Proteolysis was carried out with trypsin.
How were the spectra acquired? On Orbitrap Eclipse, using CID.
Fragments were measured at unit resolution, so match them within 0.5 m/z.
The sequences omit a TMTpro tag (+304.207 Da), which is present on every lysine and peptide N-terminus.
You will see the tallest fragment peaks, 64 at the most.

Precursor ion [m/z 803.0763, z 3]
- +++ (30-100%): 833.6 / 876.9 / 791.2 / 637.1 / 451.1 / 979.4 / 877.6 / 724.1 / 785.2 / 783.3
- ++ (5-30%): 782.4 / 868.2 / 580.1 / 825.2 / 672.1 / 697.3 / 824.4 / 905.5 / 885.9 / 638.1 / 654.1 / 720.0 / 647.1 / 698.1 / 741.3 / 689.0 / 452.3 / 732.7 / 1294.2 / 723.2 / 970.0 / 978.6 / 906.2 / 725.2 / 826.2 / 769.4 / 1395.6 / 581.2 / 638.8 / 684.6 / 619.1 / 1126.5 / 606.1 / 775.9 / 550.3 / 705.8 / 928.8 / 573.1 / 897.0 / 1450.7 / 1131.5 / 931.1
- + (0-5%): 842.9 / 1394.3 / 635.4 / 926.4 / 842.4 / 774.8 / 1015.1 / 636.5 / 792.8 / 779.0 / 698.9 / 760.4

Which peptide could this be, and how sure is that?
TTVYM[Oxidation]VDYTSTTSGEK (confidence 0.99)

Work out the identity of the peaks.
451.1 -> y1, 580.1 -> y2, 581.2 -> y2 13C, 606.1 -> b3, 619.1 -> y3-H2O, 637.1 -> y3, 638.1 -> y3 13C, 647.1 -> b8 2+, 724.1 -> y4, 725.2 -> y4 13C, 732.7 -> b10-H2O 2+ or b10-NH3 2+, 741.3 -> b10 2+ or a4, 769.4 -> b4, 825.2 -> y5, 826.2 -> y5 13C, 876.9 -> b13-H2O 2+, 885.9 -> b13 2+, 905.5 -> b14-H2O 2+, 926.4 -> y6, 970.0 -> b15-H2O 2+, 979.4 -> b15 2+, 1394.3 -> b9

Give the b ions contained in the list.
b3, b4, b8, b9, b13 and b15.

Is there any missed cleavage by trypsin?
None.